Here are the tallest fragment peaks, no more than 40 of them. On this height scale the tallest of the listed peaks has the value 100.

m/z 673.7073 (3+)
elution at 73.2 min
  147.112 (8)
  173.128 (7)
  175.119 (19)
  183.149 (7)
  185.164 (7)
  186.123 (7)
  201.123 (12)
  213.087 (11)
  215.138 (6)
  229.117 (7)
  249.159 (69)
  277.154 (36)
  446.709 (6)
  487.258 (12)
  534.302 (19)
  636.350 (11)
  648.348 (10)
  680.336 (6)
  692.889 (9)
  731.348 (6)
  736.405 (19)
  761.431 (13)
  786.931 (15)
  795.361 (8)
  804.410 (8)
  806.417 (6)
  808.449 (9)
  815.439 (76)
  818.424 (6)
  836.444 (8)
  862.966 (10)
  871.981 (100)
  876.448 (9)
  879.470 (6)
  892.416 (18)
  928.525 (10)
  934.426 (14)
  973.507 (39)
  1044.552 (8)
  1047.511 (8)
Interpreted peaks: y1 +R at 175.12; y9 at 1044.55; y11²⁺ +AR at 636.35; y12²⁺ +L at 692.89; y13²⁺ +S at 736.41; y14²⁺ +T at 786.93; y15²⁺ +G at 815.44; y16²⁺ +L at 871.98; y17²⁺ +L at 928.53; b2 +YL at 277.15; a2 at 249.16; internal SL-CO at 173.13; internal SL at 201.12
Matches: {"YLLGTSLARPC(cam)ISEGLIR": "99%"}
PTMs: carbamidomethylation on C11 | Formula: C89H151N25O26S | Theoretical neutral mass: 2018.0983 Da | Mass error: +0.9 ppm | Cleavages seen: 9 of 17 | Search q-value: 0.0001 | Source protein: Argininosuccinate synthase (100119510, A0A7M7G3Z3) | Residues: 103-120 | Species: Nasonia vitripennis | Measured neutral mass: 2018.100 Da
Probably co-isolated: MKGPIYDEIPDLNPVYR (3+), giving y4 at 534.30; y5 at 648.35; y6 at 761.43; b8 at 934.43; y8 at 973.51; b9 at 1047.51

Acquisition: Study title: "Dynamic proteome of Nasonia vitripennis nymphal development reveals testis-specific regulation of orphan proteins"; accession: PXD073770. The sample was sourced from Nasonia vitripennis. Proteolytic enzyme: trypsin. Measurements were performed with Q Exactive HF as the instrument.